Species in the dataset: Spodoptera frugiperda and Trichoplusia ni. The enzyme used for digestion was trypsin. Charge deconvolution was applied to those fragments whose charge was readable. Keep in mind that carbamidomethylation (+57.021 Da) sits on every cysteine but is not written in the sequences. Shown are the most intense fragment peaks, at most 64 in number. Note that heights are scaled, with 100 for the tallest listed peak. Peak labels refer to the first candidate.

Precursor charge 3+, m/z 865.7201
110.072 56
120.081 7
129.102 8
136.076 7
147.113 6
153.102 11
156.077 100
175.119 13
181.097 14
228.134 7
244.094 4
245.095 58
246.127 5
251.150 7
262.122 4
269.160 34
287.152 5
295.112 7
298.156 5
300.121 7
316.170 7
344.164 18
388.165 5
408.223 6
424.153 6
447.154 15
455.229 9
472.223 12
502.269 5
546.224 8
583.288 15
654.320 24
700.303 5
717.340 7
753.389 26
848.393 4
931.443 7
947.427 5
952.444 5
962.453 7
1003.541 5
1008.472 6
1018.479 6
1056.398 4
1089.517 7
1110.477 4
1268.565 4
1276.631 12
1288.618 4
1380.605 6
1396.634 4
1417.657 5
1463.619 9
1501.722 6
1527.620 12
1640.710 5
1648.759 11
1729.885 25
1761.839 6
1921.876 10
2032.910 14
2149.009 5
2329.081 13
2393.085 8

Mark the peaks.
  156.077 y1 +H
  269.160 y2 +L
  455.229 y4 +GE
  583.288 y6 +GA
  654.320 y7 +A
  753.389 y8 +V
  1003.541 y10 +HI
  502.269 y10++
  1276.631 y13 +SGE
  1648.759 y16 +NEE
  1761.839 y17 +I
  1921.876 y18 +C
  2149.009 y20 +VQ
  2393.085 y22 +PM[+15.9949]
  300.121 b3 +SDP
  447.154 b4 +M[+15.9949]
  546.224 b5 +V
  251.150 y2-H2O
  952.444 y18-H2O++
  2032.910 y19-NH3
  2329.081 y22-CH4SO
  228.134 internal VQ
  244.094 internal NE
  245.095 internal PM[+15.9949]
  344.164 internal PM[+15.9949]V
  388.165 internal VQC
  472.223 internal PM[+15.9949]VQ
  110.072 imm(H)

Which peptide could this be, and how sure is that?
  SDPM[+15.9949]VQCINEESGEHIVAGAGELH	almost certain

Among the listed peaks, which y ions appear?
y1, y2, y4, y6, y7, y8, y10, y13, y16, y17, y18, y20 and y22.

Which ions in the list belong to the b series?
b3, b4 and b5.

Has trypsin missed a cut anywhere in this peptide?
No missed cleavages.